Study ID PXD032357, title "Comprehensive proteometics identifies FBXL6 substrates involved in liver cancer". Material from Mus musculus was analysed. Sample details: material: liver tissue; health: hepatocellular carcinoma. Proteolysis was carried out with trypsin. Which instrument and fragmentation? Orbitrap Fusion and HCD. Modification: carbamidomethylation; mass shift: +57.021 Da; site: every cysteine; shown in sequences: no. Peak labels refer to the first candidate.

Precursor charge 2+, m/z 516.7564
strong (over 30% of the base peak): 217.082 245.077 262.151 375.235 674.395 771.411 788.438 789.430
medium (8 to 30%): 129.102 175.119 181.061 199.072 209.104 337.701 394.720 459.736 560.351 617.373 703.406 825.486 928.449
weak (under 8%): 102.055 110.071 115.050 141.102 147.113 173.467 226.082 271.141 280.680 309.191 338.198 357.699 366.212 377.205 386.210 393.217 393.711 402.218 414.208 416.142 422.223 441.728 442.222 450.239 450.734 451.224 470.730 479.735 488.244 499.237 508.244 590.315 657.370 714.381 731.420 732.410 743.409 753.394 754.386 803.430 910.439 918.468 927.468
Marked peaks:
y1 175.12
y4 617.37
y4++ 309.19
y5 674.40
y5++ 337.70
y7 918.47
y7++ 459.74
b4 416.14
y5-NH3 657.37
y6-H2O 771.41
y6-H2O++ 386.21
y7-H2O++ 450.73
y7-NH3++ 451.22
b2-H2O 226.08
precursor-NH3++ 508.24
immonium E 102.06
Candidates:
#1 NEDGSLK[GG]R - very high, 98%
Modifications: a diglycine remnant of ubiquitin on K7; Molecular formula: C40H69N15O17; Calculated mass: 1031.4996 Da; Cleavages seen: 4 of 7; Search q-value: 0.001; Organism: Mus musculus; Measured neutral mass: 1031.498 Da